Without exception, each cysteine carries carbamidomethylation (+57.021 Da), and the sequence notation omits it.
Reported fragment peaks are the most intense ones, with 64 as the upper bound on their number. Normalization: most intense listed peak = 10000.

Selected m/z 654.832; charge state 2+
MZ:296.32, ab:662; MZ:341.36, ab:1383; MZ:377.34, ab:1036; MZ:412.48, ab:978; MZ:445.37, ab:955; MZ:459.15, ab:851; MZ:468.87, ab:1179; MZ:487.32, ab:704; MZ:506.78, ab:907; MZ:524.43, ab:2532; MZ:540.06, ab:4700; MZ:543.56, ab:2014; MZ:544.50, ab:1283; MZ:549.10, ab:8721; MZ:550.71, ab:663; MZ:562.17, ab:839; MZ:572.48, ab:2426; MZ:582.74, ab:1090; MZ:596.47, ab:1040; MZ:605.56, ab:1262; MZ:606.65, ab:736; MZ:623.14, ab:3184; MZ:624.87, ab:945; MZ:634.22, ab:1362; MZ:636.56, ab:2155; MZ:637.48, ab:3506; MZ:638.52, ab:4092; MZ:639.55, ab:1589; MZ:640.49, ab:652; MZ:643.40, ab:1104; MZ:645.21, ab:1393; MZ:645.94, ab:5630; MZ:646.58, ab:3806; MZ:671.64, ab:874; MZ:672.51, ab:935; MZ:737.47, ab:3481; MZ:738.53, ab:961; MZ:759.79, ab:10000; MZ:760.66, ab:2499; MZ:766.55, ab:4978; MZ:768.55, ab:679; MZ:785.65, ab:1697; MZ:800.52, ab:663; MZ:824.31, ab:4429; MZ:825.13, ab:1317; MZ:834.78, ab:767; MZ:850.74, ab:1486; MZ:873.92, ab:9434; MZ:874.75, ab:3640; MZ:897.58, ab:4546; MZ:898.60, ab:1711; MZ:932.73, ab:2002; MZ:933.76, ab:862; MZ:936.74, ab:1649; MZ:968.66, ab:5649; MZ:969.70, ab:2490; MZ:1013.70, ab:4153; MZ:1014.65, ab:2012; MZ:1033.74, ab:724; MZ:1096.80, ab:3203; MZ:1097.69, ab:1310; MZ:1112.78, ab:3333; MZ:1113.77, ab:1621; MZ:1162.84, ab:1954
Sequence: VLQAMELM(+15.99)TEK
Probability correct: 99%
Modifications: oxidation on M8
Share of listed intensity explained: 40%
Backbone bonds with an ion: 10 of 10
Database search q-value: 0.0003
Residues the ladder does not order: none
Ion assignments: 377.34 y3; 524.43 y4; 637.48 y5; 766.55 y6; 897.58 y7; 968.66 y8; 1096.80 y9; 549.10 y9(2+); 605.56 y10(2+); 341.36 b3; 412.48 b4; 543.56 b5; 672.51 b6; 785.65 b7; 932.73 b8; 1033.74 b9; 1162.84 b10; 768.55 b7-NH3; 645.94 precursor-H2O(2+); 898.60 y7 13C; 933.76 b8 13C; 969.70 y8 13C; 1097.69 y9 13C

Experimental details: The sample is from Selaginella moellendorffii. Recorded for this sample: run type: fraction series; material: green tissue; extract: native protein extract, size exclusion chromatography; fraction: SEC fraction 30. Cleavage enzyme: trypsin. The peptides were measured on Orbitrap Fusion Lumos. The fragment scans are low resolution (about ±0.5 m/z).